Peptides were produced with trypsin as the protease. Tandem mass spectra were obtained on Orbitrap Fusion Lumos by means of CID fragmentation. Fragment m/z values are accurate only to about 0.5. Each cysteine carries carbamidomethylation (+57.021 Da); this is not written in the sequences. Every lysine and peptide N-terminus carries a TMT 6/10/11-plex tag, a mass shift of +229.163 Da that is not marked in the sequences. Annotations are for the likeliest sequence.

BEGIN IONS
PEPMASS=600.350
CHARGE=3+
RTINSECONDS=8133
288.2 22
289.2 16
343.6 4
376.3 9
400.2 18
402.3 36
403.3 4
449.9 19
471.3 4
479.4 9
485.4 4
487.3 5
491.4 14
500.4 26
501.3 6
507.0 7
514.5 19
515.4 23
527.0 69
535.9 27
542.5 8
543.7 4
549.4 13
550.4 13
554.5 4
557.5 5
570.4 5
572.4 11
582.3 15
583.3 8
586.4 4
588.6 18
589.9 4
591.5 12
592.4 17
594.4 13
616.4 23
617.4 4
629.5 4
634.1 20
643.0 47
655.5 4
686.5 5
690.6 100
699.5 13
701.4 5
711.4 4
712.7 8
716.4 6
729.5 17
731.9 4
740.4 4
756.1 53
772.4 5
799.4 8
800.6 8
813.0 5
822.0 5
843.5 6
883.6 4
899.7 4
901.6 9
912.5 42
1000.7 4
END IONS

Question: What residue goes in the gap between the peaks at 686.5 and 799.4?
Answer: The gap equals 112.9 and corresponds to leucine or isoleucine (L/I), which has a residue mass of 113.1.

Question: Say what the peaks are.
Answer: 289.2 y2+, 402.3 y3+, 403.3 y3+ M+1, 491.4 b7-H2O++, 500.4 b7++, 515.4 y4+, 527.0 b8-H2O++, 535.9 b8++, 557.5 y10++, 592.4 b9++, 594.4 prec-H2O+++, 616.4 y5+, 617.4 y5+ M+1, 634.1 b10-H2O++, 643.0 b10++, 686.5 b4+, 690.6 b11-H2O++, 699.5 b11++, 711.4 y6-H2O+, 729.5 y6+, 756.1 b12++, 799.4 b5+, 813.0 b13++, 883.6 y8-H2O+, 901.6 y8+, 1000.7 y9+

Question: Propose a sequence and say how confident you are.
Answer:
1. ACPQIVTALTLLNR (99%)

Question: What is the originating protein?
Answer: Unhealthy ribosome biogenesis protein 2 homolog (URB2, Q14146), residues 1293 to 1306.

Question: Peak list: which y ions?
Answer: y2, y3, y4, y5, y6, y8, y9 and y10.

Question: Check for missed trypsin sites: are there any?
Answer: No missed sites.

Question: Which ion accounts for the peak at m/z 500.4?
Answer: m/z 500.4 is b7++: the first 7 residues (ACPQIVT), charge 2+.